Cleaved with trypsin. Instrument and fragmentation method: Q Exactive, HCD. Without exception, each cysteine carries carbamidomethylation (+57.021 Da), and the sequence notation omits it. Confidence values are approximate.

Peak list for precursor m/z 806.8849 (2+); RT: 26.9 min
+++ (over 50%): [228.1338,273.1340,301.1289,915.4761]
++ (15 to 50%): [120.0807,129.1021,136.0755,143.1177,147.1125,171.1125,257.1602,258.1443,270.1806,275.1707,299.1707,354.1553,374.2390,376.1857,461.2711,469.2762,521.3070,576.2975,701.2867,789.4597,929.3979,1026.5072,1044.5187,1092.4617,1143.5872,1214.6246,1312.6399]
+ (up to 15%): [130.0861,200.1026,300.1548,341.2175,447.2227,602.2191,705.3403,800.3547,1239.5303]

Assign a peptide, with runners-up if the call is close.
1) HYADDVVEYFVQK	high, 99%

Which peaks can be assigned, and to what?
immonium F 120.08
y1-18 129.10
y1-17 130.09
immonium Y 136.08
y1 147.11
int(VQ) 228.13
y2-18 257.16
y2-17 258.14
a2 273.13
y2 275.17
b2 301.13
b3-18 354.16
y3 374.24
y4 521.31
b5 602.22
b6 701.29
b7 800.35
b8 929.40
b9 1092.46
b10 1239.53
y11 1312.64

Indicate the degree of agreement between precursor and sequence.
By calculation the m/z is 806.8857, which means an error of -1.0 ppm.

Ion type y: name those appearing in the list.
y1, y2, y3, y4 and y11.

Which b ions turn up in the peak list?
b2, b5, b6, b7, b8, b9 and b10.